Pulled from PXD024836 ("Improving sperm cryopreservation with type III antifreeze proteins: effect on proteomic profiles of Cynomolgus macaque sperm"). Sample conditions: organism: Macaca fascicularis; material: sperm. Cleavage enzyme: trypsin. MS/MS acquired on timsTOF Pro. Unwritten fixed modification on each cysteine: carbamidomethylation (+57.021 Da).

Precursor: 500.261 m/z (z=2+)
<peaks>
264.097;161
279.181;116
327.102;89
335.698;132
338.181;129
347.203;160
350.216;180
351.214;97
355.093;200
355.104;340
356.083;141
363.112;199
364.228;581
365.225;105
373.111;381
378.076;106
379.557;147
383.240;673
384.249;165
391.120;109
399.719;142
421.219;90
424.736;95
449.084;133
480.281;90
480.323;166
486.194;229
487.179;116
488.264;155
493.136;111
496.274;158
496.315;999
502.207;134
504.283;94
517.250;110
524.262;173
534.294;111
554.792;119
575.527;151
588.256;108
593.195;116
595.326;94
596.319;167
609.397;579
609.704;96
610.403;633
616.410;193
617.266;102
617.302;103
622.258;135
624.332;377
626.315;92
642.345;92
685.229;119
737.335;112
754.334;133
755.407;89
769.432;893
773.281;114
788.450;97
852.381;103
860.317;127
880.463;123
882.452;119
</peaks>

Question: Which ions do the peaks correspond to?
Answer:
350.216  int. LHV
364.228  int. LLH
365.225  y3-H2O
373.111  b3-H2O
383.240  y3
391.120  b3
486.194  b4-H2O
496.315  y4
524.262  int. CLLH
609.397  y5
617.302  b5
769.432  y6

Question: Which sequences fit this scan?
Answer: ETCLLHVK [very strong]

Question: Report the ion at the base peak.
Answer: Identity of m/z 496.315: y4 - the last 4 residues (LHVK), charge 1+.

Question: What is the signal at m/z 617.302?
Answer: The ion b5 gives the peak at m/z 617.302; it corresponds to the first 5 residues (ETCLL), charge 1+.